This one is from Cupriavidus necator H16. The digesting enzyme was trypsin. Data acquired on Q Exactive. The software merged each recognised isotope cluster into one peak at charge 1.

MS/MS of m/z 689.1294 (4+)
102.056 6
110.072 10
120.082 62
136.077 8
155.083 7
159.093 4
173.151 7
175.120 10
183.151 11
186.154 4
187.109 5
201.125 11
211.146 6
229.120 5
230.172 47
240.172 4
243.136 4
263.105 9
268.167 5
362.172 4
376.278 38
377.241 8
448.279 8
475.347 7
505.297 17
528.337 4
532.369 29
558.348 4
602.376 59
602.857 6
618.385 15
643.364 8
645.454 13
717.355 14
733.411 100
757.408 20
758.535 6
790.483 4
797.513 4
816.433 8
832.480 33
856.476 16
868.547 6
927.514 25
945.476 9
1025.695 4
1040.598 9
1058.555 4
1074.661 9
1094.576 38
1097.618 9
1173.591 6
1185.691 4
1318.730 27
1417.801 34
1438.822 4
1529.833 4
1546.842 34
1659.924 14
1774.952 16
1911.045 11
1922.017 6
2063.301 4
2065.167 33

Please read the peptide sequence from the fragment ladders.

The 4+ precursor ion, m/z 689.1294, has neutral mass 2752.488 Da.

The y ions, taken from the C-terminus, build up from water plus a proton (19.018):
y1 376.278: +357.260 = K(+229.16)
y3 602.376: +226.098 = tentatively E + P, order unknown
y5 1074.661: +472.285 = tentatively D + K(+229.16), order unknown
y7 1318.730: +244.069 = tentatively D + E, or M(+15.99) + P, order unknown
y8 1417.801: +99.071 = V
y9 1546.842: +129.041 = E
y10 1659.924: +113.082 = L/I
y11 1774.952: +115.028 = D
y12 1922.017: +147.065 = F
Interval from the last y ion to the full peptide (MH+): 831.48 = a gap that this step does not resolve

b series, N-terminal residue first, counted from a proton (1.007):
b1 377.241: +376.234 = F with the terminal +229.16
b2 448.279: +71.038 = A
b3 505.297: +57.018 = G
b4 618.385: +113.088 = L/I
b5 733.411: +115.026 = D
b6 832.480: +99.069 = V
b8 1094.576: +262.096 = tentatively D + F, or M + M, order unknown

From these steps alone: (tmt)-FAGLDVFDLEV<244.069><472.285><226.098>K(tmt). L stands for leucine or isoleucine, which have the same mass.

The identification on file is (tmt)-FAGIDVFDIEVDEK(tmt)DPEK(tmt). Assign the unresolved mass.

244.069 Da is DE, whose residues add up to 244.070.
472.285 Da is K(tmt)D, whose residues add up to 472.285.
226.098 Da is PE, whose residues add up to 226.095.
Whole peptide: calculated 2752.478 Da, measured 2752.488.

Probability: 99%
Assigned peaks:
mz,ion
102.06,Imm-E
120.08,Imm-F
201.13,int ID-CO
229.12,int ID
230.17,cleaved tag
243.14,int IE
263.11,int FD
362.17,int DVF
376.28,y1
377.24,b1
448.28,b2
505.30,b3
602.38,y3
618.39,b4
733.41,b5
832.48,b6
1074.66,y5
1094.58,b8
1185.69,y6-H2O
1318.73,y7
1417.80,y8
1529.83,y9-NH3
1546.84,y9
1659.92,y10
1774.95,y11
1922.02,y12